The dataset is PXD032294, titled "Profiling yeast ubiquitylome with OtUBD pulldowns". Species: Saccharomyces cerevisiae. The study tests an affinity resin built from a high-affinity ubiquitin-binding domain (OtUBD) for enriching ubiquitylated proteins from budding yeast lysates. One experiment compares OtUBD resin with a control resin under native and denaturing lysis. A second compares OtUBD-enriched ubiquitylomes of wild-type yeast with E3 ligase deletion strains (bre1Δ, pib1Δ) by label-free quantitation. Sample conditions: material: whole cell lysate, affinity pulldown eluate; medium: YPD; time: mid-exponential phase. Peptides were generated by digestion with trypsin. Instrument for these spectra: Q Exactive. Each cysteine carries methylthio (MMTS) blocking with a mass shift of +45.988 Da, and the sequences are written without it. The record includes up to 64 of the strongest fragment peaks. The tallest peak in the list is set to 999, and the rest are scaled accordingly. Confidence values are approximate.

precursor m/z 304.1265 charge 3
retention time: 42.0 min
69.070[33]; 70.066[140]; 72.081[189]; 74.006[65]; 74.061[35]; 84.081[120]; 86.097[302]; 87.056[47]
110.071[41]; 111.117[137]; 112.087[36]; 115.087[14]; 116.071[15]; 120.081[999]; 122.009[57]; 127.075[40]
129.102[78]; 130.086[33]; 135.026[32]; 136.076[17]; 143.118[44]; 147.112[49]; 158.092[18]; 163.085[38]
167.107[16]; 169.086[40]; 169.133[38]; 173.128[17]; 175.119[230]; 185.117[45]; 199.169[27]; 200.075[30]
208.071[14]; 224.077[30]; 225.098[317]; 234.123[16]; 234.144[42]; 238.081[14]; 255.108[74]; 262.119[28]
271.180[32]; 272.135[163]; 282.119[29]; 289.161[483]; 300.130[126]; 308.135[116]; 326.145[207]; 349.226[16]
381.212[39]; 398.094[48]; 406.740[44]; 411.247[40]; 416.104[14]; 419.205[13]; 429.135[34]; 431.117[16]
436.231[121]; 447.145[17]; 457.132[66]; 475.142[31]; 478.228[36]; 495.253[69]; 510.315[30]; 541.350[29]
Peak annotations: [(120.081, "imm F"), (289.161, "y2"), (225.098, "b2"), (175.119, "y1"), (326.145, "b3"), (272.135, "y2-NH3"), (436.231, "y3"), (308.135, "b3-H2O"), (457.132, "b4-H2O"), (87.056, "imm N"), (110.071, "imm H"), (112.087, "imm R-NH3"), (74.061, "imm T"), (475.142, "b4"), (262.119, "FN internal"), (158.092, "y1-NH3"), (447.145, "a4"), (234.123, "FN-CO internal"), (419.205, "y3-NH3")]
Proposed sequence: SHTCFNR - confident, 99%
PTMs: only the fixed ones | Calculated mass: 909.3585 Da | Bond coverage: 5 of 6 | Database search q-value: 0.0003 | Protein match: E3 ubiquitin-protein ligase RSP5 (RSP5, P39940) | Position in protein: 774-780 | Species: Saccharomyces cerevisiae | Observed mass: 909.358 Da | Order not fixed by the main ion series: S1-H2